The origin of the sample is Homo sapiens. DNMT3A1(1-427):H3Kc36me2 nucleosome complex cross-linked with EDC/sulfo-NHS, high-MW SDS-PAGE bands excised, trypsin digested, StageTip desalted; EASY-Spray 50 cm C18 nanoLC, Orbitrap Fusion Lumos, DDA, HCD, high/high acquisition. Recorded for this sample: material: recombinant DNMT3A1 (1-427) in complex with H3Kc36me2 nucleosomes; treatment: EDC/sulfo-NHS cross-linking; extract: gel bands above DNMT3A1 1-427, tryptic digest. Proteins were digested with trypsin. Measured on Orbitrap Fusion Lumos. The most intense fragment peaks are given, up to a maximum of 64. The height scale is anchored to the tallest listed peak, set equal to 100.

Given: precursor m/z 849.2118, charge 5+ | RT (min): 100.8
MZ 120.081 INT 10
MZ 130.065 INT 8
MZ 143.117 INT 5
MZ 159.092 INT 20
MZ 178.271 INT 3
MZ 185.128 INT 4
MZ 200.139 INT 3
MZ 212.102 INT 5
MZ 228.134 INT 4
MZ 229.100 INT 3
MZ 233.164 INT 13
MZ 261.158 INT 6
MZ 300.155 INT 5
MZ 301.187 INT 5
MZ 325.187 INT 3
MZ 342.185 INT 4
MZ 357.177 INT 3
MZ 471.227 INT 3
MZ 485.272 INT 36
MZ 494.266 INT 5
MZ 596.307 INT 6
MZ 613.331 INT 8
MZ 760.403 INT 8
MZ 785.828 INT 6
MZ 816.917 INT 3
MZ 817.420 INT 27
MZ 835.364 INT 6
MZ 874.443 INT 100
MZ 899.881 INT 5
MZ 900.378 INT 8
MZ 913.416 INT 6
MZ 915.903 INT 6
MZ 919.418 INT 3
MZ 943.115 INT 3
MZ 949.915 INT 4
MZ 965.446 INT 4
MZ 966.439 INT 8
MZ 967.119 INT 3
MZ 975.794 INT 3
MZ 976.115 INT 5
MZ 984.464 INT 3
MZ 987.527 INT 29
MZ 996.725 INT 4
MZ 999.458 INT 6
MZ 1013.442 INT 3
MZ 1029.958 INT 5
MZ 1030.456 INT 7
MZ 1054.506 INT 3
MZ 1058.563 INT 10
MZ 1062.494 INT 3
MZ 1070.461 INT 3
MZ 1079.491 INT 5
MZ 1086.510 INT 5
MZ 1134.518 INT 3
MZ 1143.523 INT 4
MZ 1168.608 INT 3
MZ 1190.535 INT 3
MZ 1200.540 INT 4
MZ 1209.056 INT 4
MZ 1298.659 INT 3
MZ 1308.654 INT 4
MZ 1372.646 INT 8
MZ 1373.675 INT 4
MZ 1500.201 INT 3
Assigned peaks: y3 +GPK (301.187), y5 +PS (485.272), y6 +Q (613.331), y7 +F (760.403), y8 +G (817.420), y9 +G (874.443), y10 +L (987.527), y10^2 (494.266), y11 +A (1058.563), y13 +EW (1373.675), b2 +LF (261.158), b16^2 (915.903), b18^2 +VE (1029.958), b19^2 +V (1079.491), b20^2 +Q (1143.523), b21^2 +N (1200.540), b24^3 +KPM (919.418), y6-NH3 (596.307), b20-H2O^2 (1134.518), a2 (233.164), int AL (185.128), int AK (200.139), int VQ (228.134), int PM (229.100), int AVE (300.155), int PMI (342.185), int EVQ (357.177), int PMIE (471.227), imm. F (120.081), imm. W (159.092), b18^2+i (1030.456)
Possible peptides: {"LFPVC(+57.02)H(+57.02)DSDESDTAKAVEVQNKPMIEWALGGFQPSGPK": "unlikely", "LFPVC(+57.02)HD(+57.02)SDESDTAKAVEVQNKPMIEWALGGFQPSGPK": "unlikely", "LFPVC(+57.02)HDSDESDTAK(+57.02)AVEVQNKPMIEWALGGFQPSGPK": "unlikely"}
These differ only in where the modification sits.
Neutral mass: 4241.023 Da